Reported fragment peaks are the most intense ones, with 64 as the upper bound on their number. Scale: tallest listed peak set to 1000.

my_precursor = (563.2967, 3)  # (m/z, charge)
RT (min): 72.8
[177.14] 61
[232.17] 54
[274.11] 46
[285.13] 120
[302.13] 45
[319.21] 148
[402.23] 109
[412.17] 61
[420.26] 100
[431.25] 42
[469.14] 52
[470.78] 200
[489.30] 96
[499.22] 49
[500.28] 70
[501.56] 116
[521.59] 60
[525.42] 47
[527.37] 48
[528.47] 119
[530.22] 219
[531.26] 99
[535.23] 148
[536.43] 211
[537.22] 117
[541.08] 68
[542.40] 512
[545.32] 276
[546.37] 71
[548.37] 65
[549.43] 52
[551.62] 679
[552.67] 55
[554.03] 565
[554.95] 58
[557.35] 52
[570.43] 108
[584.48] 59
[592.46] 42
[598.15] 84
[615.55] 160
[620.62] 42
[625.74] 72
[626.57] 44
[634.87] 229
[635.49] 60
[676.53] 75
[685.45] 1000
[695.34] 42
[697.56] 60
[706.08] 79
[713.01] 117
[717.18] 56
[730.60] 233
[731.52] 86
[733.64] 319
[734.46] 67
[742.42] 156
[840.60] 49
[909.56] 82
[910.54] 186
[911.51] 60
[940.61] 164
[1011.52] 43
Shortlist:
  (cam)-FNTEAKPLDNVNIR	fair, 80%
  none of these	speculative, 20%
Assignments: a1 at 177.14; b2 at 319.21; y3 at 402.23; b3 at 420.26; y8^2 or b8-H2O^2 at 470.78; y4 at 501.56; b9-H2O^2 at 528.47; y9^2 at 535.23; y10^2 at 570.43; y5 at 615.55; y11^2 or b11-H2O^2 at 634.87; y12^2 at 685.45; y6 at 730.60; y6 13C at 731.52; y13-H2O^2 at 733.64; y13^2 at 742.42; y8 at 940.61

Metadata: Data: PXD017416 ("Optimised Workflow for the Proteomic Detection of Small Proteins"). Taxonomy: Bacillus subtilis subsp. subtilis str. 168. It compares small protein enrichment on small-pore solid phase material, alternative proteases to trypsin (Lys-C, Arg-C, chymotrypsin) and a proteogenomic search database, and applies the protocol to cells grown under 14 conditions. Recorded for this sample: strain: 168 trp+; material: cells; extract: trypsin digest; method: LTQ Orbitrap Elite, CID. Enzyme: trypsin. Fragmentation: CID. Low-resolution MS/MS; allow 0.5 m/z on fragment masses.